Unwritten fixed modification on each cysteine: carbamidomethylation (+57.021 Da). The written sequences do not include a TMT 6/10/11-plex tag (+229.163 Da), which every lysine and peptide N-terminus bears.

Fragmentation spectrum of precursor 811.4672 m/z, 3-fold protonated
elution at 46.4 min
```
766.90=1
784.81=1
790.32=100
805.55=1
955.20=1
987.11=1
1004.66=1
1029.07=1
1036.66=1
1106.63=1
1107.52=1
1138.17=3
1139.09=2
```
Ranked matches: {"MVGGIAQIIAAQEEM(ox)LRK": "tentative"}
Peak labels: none made

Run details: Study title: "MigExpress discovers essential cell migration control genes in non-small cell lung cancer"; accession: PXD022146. The sample originates from Homo sapiens. Digested with trypsin. These are CID spectra acquired on Orbitrap Fusion Lumos. Fragment m/z values are accurate only to about 0.5.